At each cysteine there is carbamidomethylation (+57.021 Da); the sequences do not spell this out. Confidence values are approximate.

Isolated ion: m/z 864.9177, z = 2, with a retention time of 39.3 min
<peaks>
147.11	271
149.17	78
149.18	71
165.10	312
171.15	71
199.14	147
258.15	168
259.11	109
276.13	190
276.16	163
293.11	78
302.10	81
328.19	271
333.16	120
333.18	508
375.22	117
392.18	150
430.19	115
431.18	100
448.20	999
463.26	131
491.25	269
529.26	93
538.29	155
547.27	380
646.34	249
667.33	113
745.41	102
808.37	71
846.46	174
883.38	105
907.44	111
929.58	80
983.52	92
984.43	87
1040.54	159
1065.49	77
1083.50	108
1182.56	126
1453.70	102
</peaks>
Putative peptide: FQGGNNAGHTVVVDGEK - 0.99
Chemical formula: C73H113N23O26 | Precursor error: -1.1 ppm | Intensity explained: 69% | Cleavages seen: 12 of 16 | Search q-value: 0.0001 | Protein's organism: Fusobacterium nucleatum | Precursor neutral mass: 1727.821 Da
Fragment ions: 147.11 = y1, 171.15 = VV-CO internal, 199.14 = VV internal, 258.15 = y2-H2O, 259.11 = b2-NH3, 276.13 = b2, 276.16 = y2, 302.10 = DGE internal, 333.16 = b3, 333.18 = y3, 430.19 = y4-H2O, 431.18 = y4-NH3, 448.20 = y4, 529.26 = y5-H2O, 547.27 = y5, 646.34 = y6, 745.41 = y7, 846.46 = y8, 883.38 = b9, 983.52 = y9, 984.43 = b10, 1040.54 = y10, 1065.49 = b11-H2O, 1083.50 = b11, 1182.56 = b12

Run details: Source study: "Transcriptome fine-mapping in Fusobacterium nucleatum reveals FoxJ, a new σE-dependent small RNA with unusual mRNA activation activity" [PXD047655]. In terms of species, the sample is from Fusobacterium nucleatum subsp. nucleatum ATCC 23726. Cleaved with trypsin. The fragmentation method was HCD, and the measurements were made on Orbitrap Fusion.